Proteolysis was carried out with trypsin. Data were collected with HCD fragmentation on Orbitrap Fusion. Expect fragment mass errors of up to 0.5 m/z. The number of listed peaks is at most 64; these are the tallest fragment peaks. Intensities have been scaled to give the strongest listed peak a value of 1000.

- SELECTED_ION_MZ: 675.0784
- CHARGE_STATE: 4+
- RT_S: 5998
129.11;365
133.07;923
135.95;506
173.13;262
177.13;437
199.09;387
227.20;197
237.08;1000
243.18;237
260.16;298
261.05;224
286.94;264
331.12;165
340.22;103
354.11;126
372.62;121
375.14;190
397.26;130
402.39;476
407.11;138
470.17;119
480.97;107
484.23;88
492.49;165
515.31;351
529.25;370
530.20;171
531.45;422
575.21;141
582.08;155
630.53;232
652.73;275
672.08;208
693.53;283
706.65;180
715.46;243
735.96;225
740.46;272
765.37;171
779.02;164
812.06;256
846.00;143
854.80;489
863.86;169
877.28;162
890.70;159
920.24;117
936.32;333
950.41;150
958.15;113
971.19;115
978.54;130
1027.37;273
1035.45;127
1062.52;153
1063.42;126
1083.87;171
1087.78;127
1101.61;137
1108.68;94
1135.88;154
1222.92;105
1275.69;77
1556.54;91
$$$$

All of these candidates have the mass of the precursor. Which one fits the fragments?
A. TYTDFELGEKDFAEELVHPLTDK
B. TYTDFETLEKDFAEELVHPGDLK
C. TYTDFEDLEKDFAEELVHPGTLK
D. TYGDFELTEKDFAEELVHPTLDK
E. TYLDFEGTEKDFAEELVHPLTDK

It is B, TYTDFETLEKDFAEELVHPGDLK. b and y ions matched: 10 for A, 14 for B, 10 for C, 7 for D and 8 for E.

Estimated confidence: 99%
Annotated peaks:
129.11 → y1-H2O
133.07 → b2++
135.95 → Y immonium
237.08 → a2
243.18 → y2-NH3
260.16 → y2
375.14 → y3
529.25 → y5
530.20 → y5 isotope
765.37 → y7
812.06 → y21+++
846.00 → b14++
863.86 → y15++
958.15 → b16-H2O++
971.19 → y17++
1035.45 → y18++
1275.69 → b22++